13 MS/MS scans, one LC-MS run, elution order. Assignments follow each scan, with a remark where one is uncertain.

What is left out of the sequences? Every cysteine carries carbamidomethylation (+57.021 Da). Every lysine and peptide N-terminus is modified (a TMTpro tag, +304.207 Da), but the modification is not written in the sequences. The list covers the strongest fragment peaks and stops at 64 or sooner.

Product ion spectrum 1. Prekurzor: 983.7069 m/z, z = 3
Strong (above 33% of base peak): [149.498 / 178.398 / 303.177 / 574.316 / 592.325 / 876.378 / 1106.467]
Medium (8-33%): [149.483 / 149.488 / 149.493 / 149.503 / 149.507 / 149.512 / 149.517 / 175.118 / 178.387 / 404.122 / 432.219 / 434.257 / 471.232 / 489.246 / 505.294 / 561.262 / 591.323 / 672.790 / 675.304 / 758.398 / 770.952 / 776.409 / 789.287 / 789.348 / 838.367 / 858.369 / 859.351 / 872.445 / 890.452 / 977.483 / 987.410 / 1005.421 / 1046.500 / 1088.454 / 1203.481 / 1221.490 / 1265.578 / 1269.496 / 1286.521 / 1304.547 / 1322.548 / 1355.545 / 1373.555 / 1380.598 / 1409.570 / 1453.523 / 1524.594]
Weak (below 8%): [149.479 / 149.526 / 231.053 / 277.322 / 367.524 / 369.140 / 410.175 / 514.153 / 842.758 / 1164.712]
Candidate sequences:
1) EASPSNSCQDS[+79.9663]T[+79.9663]DTESNNEEQR (95%)
Calculated monoisotopic mass: 2948.0977 Da
Peak assignments:
mz,ion
175.118,y1
303.177,y2
404.122,int(CQD)
432.219,y3
434.257,b1
505.294,b2
561.262,y4
574.316,b3-H2O
592.325,b3
675.304,y5
758.398,b5-H2O
776.409,b5
789.348,y6
858.369,y7-H2O
859.351,y7-NH3
872.445,b6-H2O
876.378,y7
890.452,b6
977.483,b7
987.410,y8-H2O
1005.421,y8
1088.454,y9-H2O
1106.467,y9
1203.481,y10-H2O
1221.490,y10
1265.578,b9
1380.598,b10

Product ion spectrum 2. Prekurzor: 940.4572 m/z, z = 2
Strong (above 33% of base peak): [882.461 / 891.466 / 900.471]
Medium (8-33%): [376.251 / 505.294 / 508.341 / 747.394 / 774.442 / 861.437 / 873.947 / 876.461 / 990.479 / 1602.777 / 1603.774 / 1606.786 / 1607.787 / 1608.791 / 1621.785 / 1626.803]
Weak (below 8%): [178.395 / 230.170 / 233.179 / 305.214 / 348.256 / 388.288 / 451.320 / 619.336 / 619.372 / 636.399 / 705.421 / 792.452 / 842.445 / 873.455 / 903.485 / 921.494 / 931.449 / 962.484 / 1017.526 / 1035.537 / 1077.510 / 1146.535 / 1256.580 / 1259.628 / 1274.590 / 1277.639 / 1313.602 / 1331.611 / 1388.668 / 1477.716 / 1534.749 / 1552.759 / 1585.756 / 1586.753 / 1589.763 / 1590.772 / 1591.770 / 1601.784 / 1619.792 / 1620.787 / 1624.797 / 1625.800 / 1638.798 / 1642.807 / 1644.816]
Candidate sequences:
1) AENQNESS[+79.9663]QGK (99%)
Calculated monoisotopic mass: 1878.8970 Da
Peak assignments:
mz,ion
305.214,whole tag
348.256,a1
376.251,b1
451.320,y1
505.294,b2
508.341,y2
619.336,b3
619.372,y3-NH3
636.399,y3
705.421,y4-H3PO4
747.394,b4
792.452,y5-H3PO4
861.437,b5
891.466,precursor-H3PO4 2+
921.494,y6-H3PO4
931.449,precursor-H2O 2+
962.484,a6
990.479,b6
1035.537,y7-H3PO4
1077.510,b7
1146.535,b8-H3PO4
1274.590,b9-H3PO4
1277.639,y9-H3PO4
1331.611,b10-H3PO4

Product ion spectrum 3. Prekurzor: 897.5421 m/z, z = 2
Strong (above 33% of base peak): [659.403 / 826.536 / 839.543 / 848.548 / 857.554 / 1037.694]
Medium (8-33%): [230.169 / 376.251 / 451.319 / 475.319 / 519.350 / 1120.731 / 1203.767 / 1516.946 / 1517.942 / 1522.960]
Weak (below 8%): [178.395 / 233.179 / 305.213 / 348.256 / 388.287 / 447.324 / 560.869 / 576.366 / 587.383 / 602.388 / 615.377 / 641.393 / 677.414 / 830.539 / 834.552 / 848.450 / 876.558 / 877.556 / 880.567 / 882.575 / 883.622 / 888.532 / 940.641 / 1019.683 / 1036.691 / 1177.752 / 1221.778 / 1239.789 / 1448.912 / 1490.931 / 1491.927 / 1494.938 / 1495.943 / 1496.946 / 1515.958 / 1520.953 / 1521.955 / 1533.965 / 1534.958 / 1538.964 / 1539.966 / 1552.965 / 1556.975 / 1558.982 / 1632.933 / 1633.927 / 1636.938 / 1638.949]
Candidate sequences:
1) AVTT[+79.9663]PGKK (99%)
Calculated monoisotopic mass: 1793.0634 Da
Peak assignments:
mz,ion
305.213,whole tag
348.256,a1
376.251,b1
447.324,a2
451.319,y1
475.319,b2
519.350,y4 2+
560.869,y5-H3PO4 2+
576.366,b3
587.383,int(PGK)
659.403,b4-H3PO4
848.548,precursor-H3PO4 2+
883.622,y2
888.532,precursor-H2O 2+
940.641,y3
1019.683,y4-H2O
1037.694,y4
1120.731,y5-H3PO4
1221.778,y6-H3PO4

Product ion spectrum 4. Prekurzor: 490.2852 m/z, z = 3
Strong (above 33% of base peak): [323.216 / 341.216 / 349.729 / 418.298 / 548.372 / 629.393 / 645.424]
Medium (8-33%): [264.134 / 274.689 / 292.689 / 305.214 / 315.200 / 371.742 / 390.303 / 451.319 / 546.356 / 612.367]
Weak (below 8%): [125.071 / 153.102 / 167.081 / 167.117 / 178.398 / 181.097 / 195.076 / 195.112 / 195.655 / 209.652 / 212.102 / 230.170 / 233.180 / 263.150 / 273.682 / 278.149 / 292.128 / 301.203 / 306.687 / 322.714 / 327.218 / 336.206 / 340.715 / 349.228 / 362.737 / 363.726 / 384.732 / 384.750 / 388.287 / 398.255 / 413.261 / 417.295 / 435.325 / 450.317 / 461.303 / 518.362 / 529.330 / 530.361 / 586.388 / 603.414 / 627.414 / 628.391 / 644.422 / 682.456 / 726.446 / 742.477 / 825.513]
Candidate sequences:
1) IQT[+79.9663]PPPK (99%)
Calculated monoisotopic mass: 1467.8348 Da
Peak assignments:
mz,ion
167.117,int(PP-CO)
195.112,int(PP)
274.689,y2 2+
305.214,whole tag
323.216,y3 2+
371.742,y4 2+
390.303,a1
413.261,y5-H3PO4 2+
418.298,b1
451.319,y1
518.362,a2
529.330,b2-NH3
530.361,y2-H2O
546.356,b2
548.372,y2
627.414,y3-H2O
629.393,b3-H3PO4
645.424,y3
726.446,b4-H3PO4
742.477,y4
825.513,y5-H3PO4

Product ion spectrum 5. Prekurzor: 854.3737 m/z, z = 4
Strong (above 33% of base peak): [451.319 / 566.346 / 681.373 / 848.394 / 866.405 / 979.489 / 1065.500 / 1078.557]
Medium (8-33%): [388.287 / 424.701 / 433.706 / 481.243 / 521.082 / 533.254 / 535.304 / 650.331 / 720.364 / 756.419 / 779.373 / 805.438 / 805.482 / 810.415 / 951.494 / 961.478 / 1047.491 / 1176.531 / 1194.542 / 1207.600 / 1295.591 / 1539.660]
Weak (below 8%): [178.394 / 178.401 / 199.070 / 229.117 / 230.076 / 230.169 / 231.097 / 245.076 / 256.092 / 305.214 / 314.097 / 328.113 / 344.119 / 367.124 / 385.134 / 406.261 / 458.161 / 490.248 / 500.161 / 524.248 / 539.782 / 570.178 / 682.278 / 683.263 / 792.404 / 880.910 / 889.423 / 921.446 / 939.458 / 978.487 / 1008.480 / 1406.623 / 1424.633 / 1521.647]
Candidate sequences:
1) TEDESLVENNDNIDETEGS[+79.9663]EEDDK (99%)
Calculated monoisotopic mass: 3413.4652 Da
Peak assignments:
mz,ion
229.117,int(VE)
230.076,int(ND)
231.097,int(ET)
245.076,int(ED)
305.214,whole tag
344.119,int(NND)
406.261,b1
451.319,y1
458.161,int(NNDN)
533.254,y7-H3PO4 2+
535.304,b2
566.346,y2
650.331,b3
681.373,y3
779.373,b4
792.404,y4-H2O
810.415,y4
848.394,b5-H2O
866.405,b5
921.446,y5-H2O
939.458,y5
951.494,a6
961.478,b6-H2O
979.489,b6
1008.480,y6-H3PO4
1065.500,y7-H3PO4
1078.557,b7
1194.542,y8-H3PO4
1207.600,b8
1295.591,y9-H3PO4
1424.633,y10-H3PO4
1539.660,y11-H3PO4

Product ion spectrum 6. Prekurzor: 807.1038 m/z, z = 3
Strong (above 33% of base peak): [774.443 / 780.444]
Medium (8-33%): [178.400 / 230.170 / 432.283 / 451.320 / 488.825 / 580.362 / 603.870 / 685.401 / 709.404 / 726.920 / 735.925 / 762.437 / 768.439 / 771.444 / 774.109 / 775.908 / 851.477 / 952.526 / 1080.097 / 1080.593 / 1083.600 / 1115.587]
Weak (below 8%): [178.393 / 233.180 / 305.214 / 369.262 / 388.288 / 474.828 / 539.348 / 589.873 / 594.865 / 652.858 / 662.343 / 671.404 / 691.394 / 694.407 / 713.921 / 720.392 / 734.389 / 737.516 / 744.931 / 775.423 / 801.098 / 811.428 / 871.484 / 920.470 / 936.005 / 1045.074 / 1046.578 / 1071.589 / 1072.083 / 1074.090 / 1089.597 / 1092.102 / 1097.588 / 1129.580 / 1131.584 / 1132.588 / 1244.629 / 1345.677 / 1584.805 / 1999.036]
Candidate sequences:
1) KGS[+79.9663]ITEYTAAEEK (99%)
Calculated monoisotopic mass: 2418.2865 Da
Peak assignments:
mz,ion
305.214,whole tag
369.262,b1 2+
432.283,b3-H3PO4 2+
451.320,y1
488.825,b4-H3PO4 2+
539.348,b5-H3PO4 2+
580.362,y2
603.870,b6-H3PO4 2+
652.858,b6 2+
685.401,b7-H3PO4 2+
691.394,y3-H2O
709.404,y3
734.389,b7 2+
735.925,b8-H3PO4 2+
737.516,b1
762.437,y4-H2O
771.444,b9-H3PO4 2+
774.443,precursor-H3PO4 3+
775.908,b8-H2O 2+
780.444,y4
801.098,precursor-H2O 3+
811.428,b9-H2O 2+
851.477,y5
871.484,b11-H3PO4 2+
920.470,b11 2+
936.005,b12-H3PO4 2+
952.526,y6
1097.588,y7-H2O
1115.587,y7
1244.629,y8
1345.677,y9
1584.805,y12-H3PO4

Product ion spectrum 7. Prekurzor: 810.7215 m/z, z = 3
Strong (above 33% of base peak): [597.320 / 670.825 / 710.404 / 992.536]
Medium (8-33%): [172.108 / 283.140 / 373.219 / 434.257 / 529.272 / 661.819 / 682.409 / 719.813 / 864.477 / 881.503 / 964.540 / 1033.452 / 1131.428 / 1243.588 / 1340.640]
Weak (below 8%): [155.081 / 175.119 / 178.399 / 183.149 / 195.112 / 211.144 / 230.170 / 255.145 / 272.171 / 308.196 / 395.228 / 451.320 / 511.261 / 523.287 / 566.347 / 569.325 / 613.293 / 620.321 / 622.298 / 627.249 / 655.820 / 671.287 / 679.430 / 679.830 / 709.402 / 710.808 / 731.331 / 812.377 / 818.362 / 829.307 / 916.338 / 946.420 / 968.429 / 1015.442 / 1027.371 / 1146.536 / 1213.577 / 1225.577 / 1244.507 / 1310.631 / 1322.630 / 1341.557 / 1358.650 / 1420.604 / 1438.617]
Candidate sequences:
1) EYIPGQPPLSQSSDSS[+79.9663]PTR (75%)
2) EYIPGQPPLSQSSDS[+79.9663]SPTR (20%)
Too few site-determining ions to place the modification firmly.
Peak assignments under the best match:
mz,ion
155.081,int(PG)
175.119,y1
183.149,int(IP-CO)
195.112,int(PP)
211.144,int(IP)
283.140,int(PGQ)
308.196,int(PPL)
373.219,y3
395.228,int(PPLS)
434.257,b1
523.287,int(PPLSQ)
529.272,y5-H3PO4
569.325,a2
597.320,b2
622.298,y12-H3PO4 2+
627.249,y5
670.825,y13-H3PO4 2+
671.287,y12 2+
682.409,a3
710.404,b3
710.808,y13-H2O 2+
719.813,y13 2+
731.331,y7-H3PO4
818.362,y8-H3PO4
829.307,y7
864.477,b5
916.338,y8
946.420,y9-H3PO4
964.540,a6
992.536,b6
1027.371,y9-NH3
1033.452,y10-H3PO4
1131.428,y10
1146.536,y11-H3PO4
1243.588,y12-H3PO4
1244.507,y11
1340.640,y13-H3PO4
1341.557,y12
1420.604,y13-H2O
1438.617,y13

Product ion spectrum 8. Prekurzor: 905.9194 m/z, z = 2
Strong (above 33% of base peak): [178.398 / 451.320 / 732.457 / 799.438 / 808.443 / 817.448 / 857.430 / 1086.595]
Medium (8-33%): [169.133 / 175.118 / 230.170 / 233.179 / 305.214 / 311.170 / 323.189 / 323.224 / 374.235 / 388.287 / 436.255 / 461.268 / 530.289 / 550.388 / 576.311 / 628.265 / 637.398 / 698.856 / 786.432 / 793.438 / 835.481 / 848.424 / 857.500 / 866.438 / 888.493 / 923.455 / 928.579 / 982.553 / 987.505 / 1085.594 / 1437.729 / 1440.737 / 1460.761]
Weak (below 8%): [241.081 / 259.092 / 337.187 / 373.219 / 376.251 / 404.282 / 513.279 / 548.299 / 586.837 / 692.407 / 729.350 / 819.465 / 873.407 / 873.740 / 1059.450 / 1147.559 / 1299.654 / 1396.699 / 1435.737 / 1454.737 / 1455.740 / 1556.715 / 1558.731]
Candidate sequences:
1) S[+79.9663]SS[+79.9663]PTSYWK (70%)
2) SS[+79.9663]S[+79.9663]PTSYWK (15%)
Too few site-determining ions to place the modification firmly.
Peak assignments under the best match:
mz,ion
305.214,whole tag
451.320,y1
461.268,b2-H3PO4
628.265,b3-H3PO4
637.398,y2
1085.594,y6

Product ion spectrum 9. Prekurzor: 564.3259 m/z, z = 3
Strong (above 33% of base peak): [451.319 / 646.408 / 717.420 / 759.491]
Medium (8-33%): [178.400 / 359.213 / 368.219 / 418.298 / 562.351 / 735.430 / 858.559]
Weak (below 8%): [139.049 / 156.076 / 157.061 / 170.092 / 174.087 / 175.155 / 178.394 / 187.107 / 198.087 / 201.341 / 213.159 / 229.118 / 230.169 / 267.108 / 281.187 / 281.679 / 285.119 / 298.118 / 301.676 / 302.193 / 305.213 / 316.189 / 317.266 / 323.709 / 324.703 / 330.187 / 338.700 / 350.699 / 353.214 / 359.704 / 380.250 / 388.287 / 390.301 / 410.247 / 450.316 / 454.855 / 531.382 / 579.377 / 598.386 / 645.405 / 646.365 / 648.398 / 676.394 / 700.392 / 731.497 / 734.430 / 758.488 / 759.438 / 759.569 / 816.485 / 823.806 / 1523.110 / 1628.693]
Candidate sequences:
1) LIDIVSS[+79.9663]QK (98%)
Calculated monoisotopic mass: 1689.9563 Da
Peak assignments:
mz,ion
187.107,int(VS)
213.159,int(IV)
229.118,int(ID)
281.679,y2-NH3 2+
305.213,whole tag
324.703,y3-H3PO4 2+
368.219,y4-H3PO4 2+
390.301,a1
418.298,b1
451.319,y1
531.382,b2
562.351,y2-NH3
579.377,y2
646.408,b3
648.398,y3-H3PO4
731.497,a4
735.430,y4-H3PO4
759.491,b4
858.559,b5

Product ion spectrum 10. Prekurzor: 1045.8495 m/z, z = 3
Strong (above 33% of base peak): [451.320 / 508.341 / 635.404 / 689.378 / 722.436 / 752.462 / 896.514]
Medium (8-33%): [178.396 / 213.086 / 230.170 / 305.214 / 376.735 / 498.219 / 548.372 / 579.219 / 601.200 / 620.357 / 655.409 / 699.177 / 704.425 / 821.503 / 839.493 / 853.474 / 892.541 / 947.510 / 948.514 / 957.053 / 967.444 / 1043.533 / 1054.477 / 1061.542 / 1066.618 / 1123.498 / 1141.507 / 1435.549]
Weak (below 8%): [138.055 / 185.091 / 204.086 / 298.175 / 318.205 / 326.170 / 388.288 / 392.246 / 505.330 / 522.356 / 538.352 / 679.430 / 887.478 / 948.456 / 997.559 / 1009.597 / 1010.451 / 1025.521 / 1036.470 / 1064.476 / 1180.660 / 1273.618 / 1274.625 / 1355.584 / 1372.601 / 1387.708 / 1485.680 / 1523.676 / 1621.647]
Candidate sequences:
1) SLDS[+79.9663]PTSSPDLGDGLENGLGSPFGK (99%)
Calculated monoisotopic mass: 3134.5306 Da
Peak assignments:
mz,ion
185.091,int(SP)
213.086,int(PD)
305.214,whole tag
326.170,int(PDL)
376.735,y4 2+
392.246,b1
451.320,y1
498.219,int(PDLGD)
505.330,b2
508.341,y2
620.357,b3
655.409,y3
689.378,b4-H3PO4
752.462,y4
839.493,y5
887.478,b6-H3PO4
896.514,y6
967.444,b6-H2O
1009.597,y7
1054.477,b7-H2O
1061.542,b8-H3PO4
1066.618,y8
1141.507,b8-H2O
1180.660,y9
1273.618,b10-H3PO4
1274.625,b10-H3PO4 isotope

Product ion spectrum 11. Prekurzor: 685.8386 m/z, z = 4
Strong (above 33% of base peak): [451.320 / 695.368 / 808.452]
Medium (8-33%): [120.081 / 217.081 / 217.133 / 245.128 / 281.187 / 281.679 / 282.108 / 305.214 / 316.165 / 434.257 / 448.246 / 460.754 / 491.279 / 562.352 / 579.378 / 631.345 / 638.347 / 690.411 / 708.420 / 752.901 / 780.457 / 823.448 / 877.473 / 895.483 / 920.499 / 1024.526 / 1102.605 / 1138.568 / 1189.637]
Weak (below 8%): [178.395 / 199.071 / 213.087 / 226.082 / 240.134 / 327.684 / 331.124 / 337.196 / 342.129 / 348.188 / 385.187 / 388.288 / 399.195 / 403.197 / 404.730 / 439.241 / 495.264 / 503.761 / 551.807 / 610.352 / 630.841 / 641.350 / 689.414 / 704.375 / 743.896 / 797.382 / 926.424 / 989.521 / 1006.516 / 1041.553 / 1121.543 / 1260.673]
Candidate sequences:
1) EGFGLSENPFASLS[+79.9663]PDEQK (99%)
Calculated monoisotopic mass: 2739.3290 Da
Peak assignments:
mz,ion
120.081,immonium F
199.071,int(SE-H2O)
213.087,int(PD)
217.081,int(SE)
217.133,int(PF-CO)
245.128,int(PF)
281.679,y2-NH3 2+
305.214,whole tag
316.165,int(PFA)
331.124,int(SEN)
342.129,int(PDE)
403.197,int(PFAS)
434.257,b1
451.320,y1
460.754,y5 2+
491.279,b2
495.264,y6-H3PO4 2+
551.807,y7-H3PO4 2+
562.352,y2-NH3
579.378,y2
610.352,a3
630.841,y9-H3PO4 2+
631.345,y9-H3PO4 2+ isotope
638.347,b3
690.411,y3-H2O
695.368,b4
704.375,y10-H3PO4 2+
708.420,y3
752.901,y11-H3PO4 2+
780.457,a5
808.452,b5
823.448,y4
877.473,b6-H2O
895.483,b6
920.499,y5
989.521,y6-H3PO4
1006.516,b7-H2O
1024.526,b7
1102.605,y7-H3PO4
1121.543,b8-NH3
1138.568,b8
1189.637,y8-H3PO4
1260.673,y9-H3PO4

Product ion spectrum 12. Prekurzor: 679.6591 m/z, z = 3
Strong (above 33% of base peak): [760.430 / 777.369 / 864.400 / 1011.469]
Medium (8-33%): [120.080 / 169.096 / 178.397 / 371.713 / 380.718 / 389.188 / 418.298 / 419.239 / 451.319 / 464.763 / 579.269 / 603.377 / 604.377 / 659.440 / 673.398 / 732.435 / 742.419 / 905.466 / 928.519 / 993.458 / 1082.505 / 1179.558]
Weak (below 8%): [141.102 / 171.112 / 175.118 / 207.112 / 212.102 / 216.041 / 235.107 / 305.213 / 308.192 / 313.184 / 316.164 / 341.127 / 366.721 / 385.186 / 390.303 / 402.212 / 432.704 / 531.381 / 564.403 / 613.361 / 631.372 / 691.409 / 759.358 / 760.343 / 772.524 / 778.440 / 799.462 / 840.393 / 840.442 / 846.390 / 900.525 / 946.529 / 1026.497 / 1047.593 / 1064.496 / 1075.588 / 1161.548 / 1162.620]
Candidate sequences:
1) LWSS[+79.9663]PAFSPTCPFR (95%)
2) LWS[+79.9663]SPAFSPTCPFR (5%)
Too few site-determining ions to place the modification firmly.
Calculated monoisotopic mass: 2035.9552 Da
Peak assignments under the best match:
mz,ion
120.080,immonium F
141.102,int(PA-CO)
169.096,int(PA)
175.118,y1
207.112,int(FS-CO)
235.107,int(FS)
305.213,whole tag
316.164,int(PAF)
389.188,y6 2+
390.303,a1
402.212,y3-NH3
418.298,b1
419.239,y3
432.704,y7 2+
579.269,y4
604.377,b2
673.398,b3-H2O
691.409,b3
759.358,y6-H2O
760.343,y6-NH3
760.430,b4-H3PO4
777.369,y6
840.393,b4-H2O
846.390,y7-H2O
864.400,y7
928.519,b6-H3PO4
993.458,y8-H2O
1011.469,y8
1026.497,b6
1064.496,y9-H2O
1075.588,b7-H3PO4
1082.505,y9
1161.548,y10-H2O
1162.620,b8-H3PO4
1179.558,y10

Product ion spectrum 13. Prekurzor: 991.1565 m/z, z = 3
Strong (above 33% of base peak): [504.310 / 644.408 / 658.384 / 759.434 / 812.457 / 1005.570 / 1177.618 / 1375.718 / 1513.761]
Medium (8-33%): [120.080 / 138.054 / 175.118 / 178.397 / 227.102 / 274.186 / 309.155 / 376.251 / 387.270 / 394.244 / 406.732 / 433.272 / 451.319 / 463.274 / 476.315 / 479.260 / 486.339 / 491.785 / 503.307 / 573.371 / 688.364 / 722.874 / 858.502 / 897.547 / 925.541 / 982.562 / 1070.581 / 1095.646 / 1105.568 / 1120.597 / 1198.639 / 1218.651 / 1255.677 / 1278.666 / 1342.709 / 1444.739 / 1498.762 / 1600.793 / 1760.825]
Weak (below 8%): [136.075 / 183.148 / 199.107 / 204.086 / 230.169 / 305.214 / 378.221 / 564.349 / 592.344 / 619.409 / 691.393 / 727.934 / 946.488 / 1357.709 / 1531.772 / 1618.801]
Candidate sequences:
1) AGAPGPGLGLCSSS[+79.9663]PTGDFVDASVLVR (98%)
Calculated monoisotopic mass: 2970.4483 Da
Peak assignments:
mz,ion
120.080,immonium F
175.118,y1
199.107,int(PT)
274.186,y2
305.214,whole tag
309.155,int(PGPG)
376.251,b1
387.270,y3
433.272,b2
476.315,a3
479.260,int(PGPGLG)
486.339,y4
504.310,b3
573.371,y5
644.408,y6
658.384,b5
688.364,y13 2+
722.874,y14-H3PO4 2+
759.434,y7
812.457,b7
858.502,y8
897.547,a8
925.541,b8
982.562,b9
1005.570,y9
1095.646,b10
1120.597,y10
1177.618,y11
1255.677,b11
1278.666,y12
1342.709,b12
1357.709,y13-H2O
1375.718,y13
1444.739,y14-H3PO4
1498.762,b14-H3PO4
1531.772,y15-H3PO4
1618.801,y16-H3PO4

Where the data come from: The specimen is from Homo sapiens. Urea lysis, reduction/alkylation, LysC/trypsin digestion, TMTpro-18plex labelling, Fe-NTA phosphopeptide enrichment (mini-phos), StageTip desalting; nanoLC on Accucore C18 column, Orbitrap Fusion Lumos with FAIMSpro, high-resolution MS2. Recorded for this sample: extract: phosphopeptide enrichment (Fe-NTA). Digestion protease: trypsin. MS/MS on Orbitrap Fusion Lumos, fragmentation by HCD.